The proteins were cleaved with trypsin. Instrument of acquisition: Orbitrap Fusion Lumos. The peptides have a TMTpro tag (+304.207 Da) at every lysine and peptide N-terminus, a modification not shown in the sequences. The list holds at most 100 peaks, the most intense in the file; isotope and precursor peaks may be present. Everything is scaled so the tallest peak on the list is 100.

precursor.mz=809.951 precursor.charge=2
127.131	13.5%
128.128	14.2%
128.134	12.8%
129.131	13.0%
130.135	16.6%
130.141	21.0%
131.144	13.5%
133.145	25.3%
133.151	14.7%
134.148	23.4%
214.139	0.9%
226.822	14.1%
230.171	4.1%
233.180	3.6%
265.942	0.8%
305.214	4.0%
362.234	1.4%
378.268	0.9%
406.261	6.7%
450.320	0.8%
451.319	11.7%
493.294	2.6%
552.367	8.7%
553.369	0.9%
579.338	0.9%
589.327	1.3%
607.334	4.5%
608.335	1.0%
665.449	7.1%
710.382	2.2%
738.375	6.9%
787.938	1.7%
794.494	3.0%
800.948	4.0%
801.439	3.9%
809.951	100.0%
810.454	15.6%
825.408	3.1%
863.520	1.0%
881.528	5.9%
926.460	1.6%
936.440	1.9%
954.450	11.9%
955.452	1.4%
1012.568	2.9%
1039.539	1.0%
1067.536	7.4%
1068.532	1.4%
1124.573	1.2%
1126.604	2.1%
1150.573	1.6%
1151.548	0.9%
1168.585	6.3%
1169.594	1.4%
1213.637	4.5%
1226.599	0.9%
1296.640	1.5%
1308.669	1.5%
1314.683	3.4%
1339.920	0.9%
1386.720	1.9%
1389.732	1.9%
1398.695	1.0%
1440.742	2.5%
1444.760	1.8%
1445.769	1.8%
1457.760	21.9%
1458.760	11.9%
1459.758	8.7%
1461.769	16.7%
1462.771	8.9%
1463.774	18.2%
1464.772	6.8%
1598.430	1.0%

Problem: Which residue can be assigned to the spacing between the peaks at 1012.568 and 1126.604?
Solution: Observed 114.036, residue mass 114.043, matched to asparagine (N).

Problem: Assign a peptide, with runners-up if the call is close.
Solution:
1) TSNMSELTK: high, 99%

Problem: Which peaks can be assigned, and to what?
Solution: 127.131: tag reporter, 128.128: tag reporter, 128.134: tag reporter, 129.131: tag reporter, 130.135: tag reporter, 130.141: tag reporter, 131.144: tag reporter, 133.145: tag reporter, 133.151: tag reporter, 134.148: tag reporter, 305.214: tag ion, 378.268: a_1, 406.261: b_1, 451.319: y_1, 493.294: b_2, 552.367: y_2, 553.369: y_2 M+1, 579.338: a_3, 589.327: b_3-H2O, 607.334: b_3, 608.335: b_3 M+1, 665.449: y_3, 710.382: a_4, 738.375: b_4, 794.494: y_4, 800.948: precursor-H2O 2+, 801.439: precursor-NH3 2+, 809.951: precursor 2+, 810.454: precursor 2+ M+1, 825.408: b_5, 863.520: y_5-H2O, 881.528: y_5, 926.460: a_6, 936.440: b_6-H2O, 954.450: b_6, 955.452: b_6 M+1, 1012.568: y_6, 1039.539: a_7, 1067.536: b_7, 1068.532: b_7 M+1, 1126.604: y_7, 1150.573: b_8-H2O, 1151.548: b_8-NH3, 1168.585: b_8, 1169.594: b_8 M+1, 1213.637: y_8

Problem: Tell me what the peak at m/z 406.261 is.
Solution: The peak at m/z 406.261 is assigned to b_1, which represents the first residue (T), charge 1+.

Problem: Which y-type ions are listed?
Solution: y1, y2, y3, y4, y5, y6, y7 and y8.